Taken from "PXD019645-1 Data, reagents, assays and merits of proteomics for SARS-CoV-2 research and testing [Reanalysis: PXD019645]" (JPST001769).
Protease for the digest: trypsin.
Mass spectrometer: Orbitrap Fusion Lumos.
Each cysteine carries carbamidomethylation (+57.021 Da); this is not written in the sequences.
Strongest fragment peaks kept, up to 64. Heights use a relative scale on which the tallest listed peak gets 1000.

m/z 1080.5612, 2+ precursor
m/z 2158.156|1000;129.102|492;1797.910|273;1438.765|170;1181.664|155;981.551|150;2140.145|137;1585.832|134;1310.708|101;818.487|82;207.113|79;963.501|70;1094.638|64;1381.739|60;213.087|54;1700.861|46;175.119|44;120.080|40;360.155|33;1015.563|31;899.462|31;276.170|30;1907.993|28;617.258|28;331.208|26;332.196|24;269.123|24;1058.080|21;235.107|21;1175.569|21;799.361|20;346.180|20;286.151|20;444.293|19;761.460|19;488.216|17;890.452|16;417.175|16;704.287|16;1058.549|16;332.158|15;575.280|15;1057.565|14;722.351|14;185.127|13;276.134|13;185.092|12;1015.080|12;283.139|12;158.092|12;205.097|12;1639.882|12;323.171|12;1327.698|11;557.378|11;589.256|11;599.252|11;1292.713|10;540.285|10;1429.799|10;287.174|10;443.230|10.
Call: SFKPDFGAESIYGGFLLGVR
Certainty: very high
Also possible: none close
Modifications: none
Calculated monoisotopic mass: 2159.1051 Da
Error: +1.3 ppm
Backbone bonds with an ion: 16 of 19
Observed mass: 2159.108 Da
Residues whose order the peaks leave open: S1-F2, G14-F15, G18-V19
Labelled peaks:
1797.910 → y17
1438.765 → y14
1181.664 → y11
981.551 → y9
1585.832 → y15
1310.708 → y12
818.487 → y8
207.113 → a2
963.501 → y18^2+
1094.638 → y10
1381.739 → y13
213.087 → int. PD
1700.861 → y16
175.119 → y1
120.080 → imm(F)
360.155 → int. PDF
899.462 → y17^2+
276.170 → int. FK
1907.993 → y18-18
617.258 → int. PDFGAE
331.208 → y3
235.107 → b2
444.293 → y4
761.460 → y7
488.216 → int. PDFGA
890.452 → y17-18^2+
417.175 → int. PDFG
575.280 → b5
722.351 → b6
276.134 → int. FGA
185.092 → int. PD-28
158.092 → y1-17
205.097 → int. FG
557.378 → y5
443.230 → b4-17